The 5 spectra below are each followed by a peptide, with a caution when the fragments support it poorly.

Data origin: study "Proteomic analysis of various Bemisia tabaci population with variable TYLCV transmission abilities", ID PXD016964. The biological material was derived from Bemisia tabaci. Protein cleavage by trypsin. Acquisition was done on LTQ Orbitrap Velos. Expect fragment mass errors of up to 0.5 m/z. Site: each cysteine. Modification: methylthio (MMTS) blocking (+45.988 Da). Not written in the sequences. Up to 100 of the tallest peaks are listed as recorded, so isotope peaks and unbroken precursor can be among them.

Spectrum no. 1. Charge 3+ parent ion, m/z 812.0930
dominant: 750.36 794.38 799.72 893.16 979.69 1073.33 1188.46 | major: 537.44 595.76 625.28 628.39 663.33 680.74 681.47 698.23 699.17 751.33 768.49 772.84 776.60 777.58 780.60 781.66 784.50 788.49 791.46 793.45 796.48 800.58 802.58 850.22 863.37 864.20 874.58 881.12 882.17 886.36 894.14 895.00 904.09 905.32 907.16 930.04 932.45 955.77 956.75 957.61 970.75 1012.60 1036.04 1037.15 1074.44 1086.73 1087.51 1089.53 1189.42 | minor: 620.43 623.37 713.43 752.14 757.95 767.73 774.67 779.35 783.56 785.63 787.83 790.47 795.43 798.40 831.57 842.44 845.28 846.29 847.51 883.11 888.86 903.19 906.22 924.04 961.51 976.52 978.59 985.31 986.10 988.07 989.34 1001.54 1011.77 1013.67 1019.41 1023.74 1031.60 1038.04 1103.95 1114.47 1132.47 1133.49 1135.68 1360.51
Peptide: VFKDEELASLIDPILSTDDANK selected as M+1, 0.90
Intensity explained: 21% | Order not shown by the fragments: V1-A8, T17-K22
Assignments: 1073.33 y10, 1188.46 y11, 750.36 y7, 863.37 y8, 680.74 b12(2+), 886.36 b16(2+), 1074.44 y10 13C, 663.33 y6, 932.45 b8, 1189.42 y11 13C, 842.44 b15(2+), 976.52 y9, 1360.51 b12, 1132.47 b10, 846.29 y8-17, 1019.41 b9, 1114.47 b10-18, 623.37 b11(2+), 1133.49 b10 13C

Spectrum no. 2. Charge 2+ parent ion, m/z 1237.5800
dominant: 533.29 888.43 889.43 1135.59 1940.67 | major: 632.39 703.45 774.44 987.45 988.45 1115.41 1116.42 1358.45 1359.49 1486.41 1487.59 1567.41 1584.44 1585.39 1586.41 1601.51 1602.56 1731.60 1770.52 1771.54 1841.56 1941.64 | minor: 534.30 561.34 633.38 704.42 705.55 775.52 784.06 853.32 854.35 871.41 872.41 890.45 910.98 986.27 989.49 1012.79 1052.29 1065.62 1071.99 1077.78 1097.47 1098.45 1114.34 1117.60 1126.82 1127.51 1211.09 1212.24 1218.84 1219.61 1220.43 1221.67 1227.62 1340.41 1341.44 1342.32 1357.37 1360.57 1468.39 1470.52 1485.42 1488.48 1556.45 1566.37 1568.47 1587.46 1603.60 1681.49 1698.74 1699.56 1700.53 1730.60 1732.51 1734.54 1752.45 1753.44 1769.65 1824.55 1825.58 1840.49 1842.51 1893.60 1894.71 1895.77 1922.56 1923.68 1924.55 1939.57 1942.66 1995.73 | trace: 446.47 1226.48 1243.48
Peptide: MAQFTYEDQDQQVN(deam)AAVSSAIR selected as M+1, 0.80; MAQFTYEDQDQ(deam)QVNAAVSSAIR selected as M+1, 0.05; none of these, 0.15
Assignments for the leading candidate: 533.29 y5, 1940.67 b17, 1941.64 b17 13C, 988.45 y10, 632.39 y6, 1359.49 y13, 1487.59 y14, 1584.44 b13, 1116.42 y11, 774.44 y8, 1771.54 b15 13C, 703.45 y7, 1770.52 b15, 1841.56 b16, 1567.41 b13-17, 1731.60 y16, 1894.71 y17, 1895.77 y17 13C, 534.30 y5 13C, 633.38 y6 13C, 1699.56 b14, 775.52 y8 13C, 1824.55 b16-17, 1732.51 y16 13C, 1568.47 b13-17 13C, 1922.56 b17-18, 1470.52 y14-17, 1842.51 b16 13C, 1566.37 b13-18, 1117.60 y11 13C, 1753.44 b15-17, 1468.39 b12-17, 1360.57 y13 13C, 871.41 b7 or y9-18, 1114.34 b9, 853.32 b7-18, 986.27 b8, 1097.47 b9-17, 1357.37 b11, 1340.41 b11-17, 1488.48 y14 13C, 1071.99 y19(2+), 1752.45 b15-18, 1700.53 b14 13C, 989.49 y10 13C, 1556.45 a13, 1825.58 b16-17 13C, 1681.49 b14-18, 1485.42 b12, 1995.73 y18, 1226.48 y12-18

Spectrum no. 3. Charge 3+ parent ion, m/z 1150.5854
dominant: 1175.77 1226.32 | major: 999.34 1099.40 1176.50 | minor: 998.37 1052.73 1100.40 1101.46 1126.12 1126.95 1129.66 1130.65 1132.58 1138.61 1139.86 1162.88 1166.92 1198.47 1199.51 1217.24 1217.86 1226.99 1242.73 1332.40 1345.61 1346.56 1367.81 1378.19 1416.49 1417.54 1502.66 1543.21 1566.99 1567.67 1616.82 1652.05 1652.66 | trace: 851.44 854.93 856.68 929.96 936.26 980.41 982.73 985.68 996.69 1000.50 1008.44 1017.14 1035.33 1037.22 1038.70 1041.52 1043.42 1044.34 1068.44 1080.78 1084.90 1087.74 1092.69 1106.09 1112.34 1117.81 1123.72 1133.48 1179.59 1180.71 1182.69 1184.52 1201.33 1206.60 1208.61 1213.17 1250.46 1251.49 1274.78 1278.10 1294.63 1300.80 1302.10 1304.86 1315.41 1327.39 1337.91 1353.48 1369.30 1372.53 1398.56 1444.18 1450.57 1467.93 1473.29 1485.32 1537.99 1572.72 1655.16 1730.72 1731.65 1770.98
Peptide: HPVGISAFNISYSDAGLFGVAFVTPGQQAAEVAK selected as M+1, 0.80; HPVGISAFN(deam)ISYSDAGLFGVAFVTPGQQAAEVAK, 0.05; none of these, 0.15
Assignments for the leading candidate: 1226.32 b24(2+), 1175.77 b23(2+), 1099.40 y11, 1100.40 y11 13C, 998.37 y10, 1126.12 b22(2+), 1217.24 b24-18(2+), 1198.47 y12, 1652.05 b33(2+), 1166.92 b23-17(2+) or b23-18(2+), 1345.61 y13, 1566.99 b31(2+), 1346.56 y13 13C, 1199.51 y12 13C, 980.41 y10-18, 1572.72 y16

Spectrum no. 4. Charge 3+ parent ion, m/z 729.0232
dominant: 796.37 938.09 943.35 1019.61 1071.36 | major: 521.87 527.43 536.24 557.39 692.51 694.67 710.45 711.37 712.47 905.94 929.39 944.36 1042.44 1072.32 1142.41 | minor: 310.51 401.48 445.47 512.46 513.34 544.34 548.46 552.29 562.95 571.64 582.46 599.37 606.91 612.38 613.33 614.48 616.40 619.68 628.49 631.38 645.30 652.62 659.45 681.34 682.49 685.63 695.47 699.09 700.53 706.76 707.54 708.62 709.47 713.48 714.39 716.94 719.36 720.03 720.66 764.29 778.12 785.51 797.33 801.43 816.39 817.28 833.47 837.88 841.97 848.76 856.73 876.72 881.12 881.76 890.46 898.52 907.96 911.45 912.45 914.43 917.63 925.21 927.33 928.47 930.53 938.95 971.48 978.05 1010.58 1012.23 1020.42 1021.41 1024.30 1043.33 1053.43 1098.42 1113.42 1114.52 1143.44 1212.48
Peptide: EIMQEVAQLAQFDEELYK selected as M+1, 0.99
Intensity explained: 48% | Order not shown by the fragments: E1-I2, E5-A7, E15-L16
Assignments: 943.35 y7, 1019.61 b17(2+), 1071.36 y8, 938.09 b16(2+), 796.37 y6, 929.39 b8, 521.87 b9(2+), 557.39 b10(2+), 944.36 y7 13C, 692.51 y11(2+), 1072.32 y8 13C, 536.24 y8(2+), 1142.41 y9, 1042.44 b9, 905.94 y15(2+), 971.48 y16(2+), 1113.42 b10, 841.97 y14(2+), 571.64 y9(2+), 797.33 y6 13C, 1043.33 b9 13C, 628.49 y10(2+), 801.43 b7, 1114.52 b10 13C, 930.53 b8 13C, 681.34 y5, 1143.44 y9 13C, 552.29 y4

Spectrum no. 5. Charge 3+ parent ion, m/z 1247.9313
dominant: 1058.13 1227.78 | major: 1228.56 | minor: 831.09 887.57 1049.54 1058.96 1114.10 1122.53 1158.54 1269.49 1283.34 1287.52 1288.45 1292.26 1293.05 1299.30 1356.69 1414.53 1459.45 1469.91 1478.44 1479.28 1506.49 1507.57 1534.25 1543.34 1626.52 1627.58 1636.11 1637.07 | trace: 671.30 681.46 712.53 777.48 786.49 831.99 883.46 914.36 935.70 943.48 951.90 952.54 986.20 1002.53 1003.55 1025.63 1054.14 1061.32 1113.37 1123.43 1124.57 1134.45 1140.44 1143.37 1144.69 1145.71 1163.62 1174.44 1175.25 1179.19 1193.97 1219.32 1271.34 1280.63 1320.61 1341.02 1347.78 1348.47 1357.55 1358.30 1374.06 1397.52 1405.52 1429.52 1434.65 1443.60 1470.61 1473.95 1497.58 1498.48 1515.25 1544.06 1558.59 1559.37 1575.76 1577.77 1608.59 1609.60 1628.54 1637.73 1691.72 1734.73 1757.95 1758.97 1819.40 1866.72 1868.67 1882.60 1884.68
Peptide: LLDQWEEDEEPLEPDELPEYLRPQPALDFSK selected as M+1, 0.98
Intensity explained: 56% | Order not shown by the fragments: D3-W5, P14-E16, P18-E19, Y20-R22, P23-Q24, P25-K31
Assignments: 1227.78 y21(2+), 1058.13 y18(2+), 1543.34 y26(2+), 831.09 y14(2+), 1414.53 y24(2+), 1292.26 y22(2+) or b21(2+), 1478.44 y25(2+), 1626.52 b13, 1287.52 b10, 1122.53 y19(2+), 1627.58 b13 13C, 1283.34 y22-18(2+) or b21-18(2+), 1356.69 y23(2+), 887.57 y15(2+), 1288.45 b10 13C, 1269.49 b10-18, 1002.53 y9, 1497.58 b12, 777.48 y7, 1757.95 y29(2+), 1003.55 y9 13C, 914.36 b7, 1434.65 y12, 1498.48 b12 13C, 1179.19 y20(2+)